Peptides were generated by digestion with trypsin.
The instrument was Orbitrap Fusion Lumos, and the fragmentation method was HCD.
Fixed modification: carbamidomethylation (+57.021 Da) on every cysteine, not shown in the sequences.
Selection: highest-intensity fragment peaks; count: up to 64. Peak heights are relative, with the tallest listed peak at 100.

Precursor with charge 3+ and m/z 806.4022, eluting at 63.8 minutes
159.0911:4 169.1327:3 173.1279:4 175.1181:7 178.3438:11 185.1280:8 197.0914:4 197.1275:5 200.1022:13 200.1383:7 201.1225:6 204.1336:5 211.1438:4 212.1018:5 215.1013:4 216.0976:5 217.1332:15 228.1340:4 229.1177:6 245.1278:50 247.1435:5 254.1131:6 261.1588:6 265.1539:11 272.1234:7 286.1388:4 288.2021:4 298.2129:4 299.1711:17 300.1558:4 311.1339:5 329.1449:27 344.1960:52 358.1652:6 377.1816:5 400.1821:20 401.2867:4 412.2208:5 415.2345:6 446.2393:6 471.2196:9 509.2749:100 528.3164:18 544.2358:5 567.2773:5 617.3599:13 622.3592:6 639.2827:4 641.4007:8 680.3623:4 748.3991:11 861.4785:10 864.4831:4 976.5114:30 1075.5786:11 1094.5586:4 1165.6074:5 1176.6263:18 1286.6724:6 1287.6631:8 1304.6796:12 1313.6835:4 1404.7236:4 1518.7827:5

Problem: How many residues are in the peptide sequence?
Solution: Length: 23 residues.

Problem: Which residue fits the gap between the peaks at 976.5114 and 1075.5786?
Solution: The two peaks differ by 99.0672; this matches valine (V), residue mass 99.0684.

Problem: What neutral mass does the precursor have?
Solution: 2416.185 Da, from (m/z − 1.00728) × 3.

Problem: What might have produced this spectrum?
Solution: [Acetyl]-ATGGAAADLEDVQTVDLMSELLR
Chance of being right: 99%

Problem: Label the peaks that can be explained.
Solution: 175.1181 y1; 197.0914 b2-H2O; 200.1022 int GAA; 215.1013 b2; 216.0976 int TGG; 254.1131 b3-H2O; 272.1234 b3; 288.2021 y2; 300.1558 int ADL; 311.1339 b4-H2O; 329.1449 b4; 400.1821 b5; 401.2867 y3; 471.2196 b6; 617.3599 y5; 748.3991 y6; 861.4785 y7; 976.5114 y8; 1075.5786 y9; 1176.6263 y10; 1286.6724 y11-H2O; 1287.6631 y11-NH3; 1304.6796 y11; 1518.7827 y13

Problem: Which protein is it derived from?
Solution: Adenylate kinase 4 (ADK1, O82514), residues 2 to 24; it is shared, with other genes numbering 2.

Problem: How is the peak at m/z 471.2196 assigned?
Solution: Identity of m/z 471.2196: b6 - the first 6 residues (ATGGAA), charge 1+.

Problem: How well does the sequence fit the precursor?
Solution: Calculated m/z 806.4003 implies an error of +2.3 ppm.